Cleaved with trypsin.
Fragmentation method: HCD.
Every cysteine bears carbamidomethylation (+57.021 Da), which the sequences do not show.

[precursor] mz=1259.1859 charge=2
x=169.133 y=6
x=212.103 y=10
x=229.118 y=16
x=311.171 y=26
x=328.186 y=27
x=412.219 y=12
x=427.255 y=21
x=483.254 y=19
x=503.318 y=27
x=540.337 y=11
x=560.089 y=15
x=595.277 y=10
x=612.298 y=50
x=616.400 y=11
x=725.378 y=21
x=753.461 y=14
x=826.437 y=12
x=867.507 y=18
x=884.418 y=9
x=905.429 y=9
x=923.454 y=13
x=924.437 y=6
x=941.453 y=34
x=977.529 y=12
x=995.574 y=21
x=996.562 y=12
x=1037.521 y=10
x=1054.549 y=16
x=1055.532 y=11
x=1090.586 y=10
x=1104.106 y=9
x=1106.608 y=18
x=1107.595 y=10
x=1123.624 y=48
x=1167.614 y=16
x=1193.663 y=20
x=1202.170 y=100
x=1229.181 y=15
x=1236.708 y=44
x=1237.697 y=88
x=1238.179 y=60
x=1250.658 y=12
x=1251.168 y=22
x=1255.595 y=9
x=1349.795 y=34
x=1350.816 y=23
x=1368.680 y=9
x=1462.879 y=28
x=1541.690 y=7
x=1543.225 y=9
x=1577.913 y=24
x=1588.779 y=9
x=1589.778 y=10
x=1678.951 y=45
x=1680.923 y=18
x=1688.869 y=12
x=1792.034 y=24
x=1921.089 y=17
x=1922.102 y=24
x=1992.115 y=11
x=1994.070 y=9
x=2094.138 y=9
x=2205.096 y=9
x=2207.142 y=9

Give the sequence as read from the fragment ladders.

The precursor, m/z 1259.1859 with charge state 2+, has neutral mass 2516.357 Da.

We read the y series from the C-terminus, starting from water plus a proton (19.018):
y ion 503.318: +484.300 = residues not identified by this step
y ion 616.400: +113.082 = L/I
y ion 753.461: +137.061 = H
y ion 867.507: +114.046 = N
y ion 995.574: +128.067 = Q
y ion 1123.624: +128.050 = Q
y ion 1236.708: +113.084 = L/I
y ion 1349.795: +113.087 = L/I
y ion 1462.879: +113.084 = L/I
y ion 1577.913: +115.034 = D
y ion 1678.951: +101.038 = T
y ion 1792.034: +113.083 = L/I
y ion 1921.089: +129.055 = E
y ion 1992.115: +71.026 = A
Mass difference, last y ion to MH+: 525.25 = residues not identified by this step

b series (read from the N-terminus; start 1.007, a proton):
b2 212.103: +211.096 = a mass that would fit N + P
b3 311.171: +99.068 = V

Given the precursor mass, the b ion at 311.171 and the y ion at 1992.115 break bonds that are 215.09 apart: a mass that would fit N + T, or Q + S

That gives [gap 211.096]V[gap 215.09]AELTDLLLQQNHL[gap 484.300]; these steps do not settle the rest. L stands for leucine or isoleucine, which have the same mass.

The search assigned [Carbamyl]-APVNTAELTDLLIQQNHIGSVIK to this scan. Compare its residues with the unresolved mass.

211.096: [Carbamyl]-AP, 211.096 by calculation
215.09: NT, 215.091 by calculation
484.300: GSVIK, 484.301 by calculation
Calculated mass 2516.360 Da; observed 2516.357 Da.

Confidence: confident
Annotation: 212.103 = b2; 229.118 = int DL; 311.171 = b3; 412.219 = int PVNT; 483.254 = int PVNTA; 503.318 = y5; 612.298 = int PVNTAE; 616.400 = y6; 753.461 = y7; 867.507 = y8; 923.454 = b9-NH3; 995.574 = y9; 996.562 = y18^2; 1104.106 = y20^2; 1106.608 = y10-NH3; 1123.624 = y10; 1193.663 = y22-NH3^2; 1202.170 = y22^2; 1236.708 = y11; 1349.795 = y12; 1462.879 = y13; 1577.913 = y14; 1678.951 = y15; 1792.034 = y16; 1921.089 = y17; 1922.102 = y17 13C; 1992.115 = y18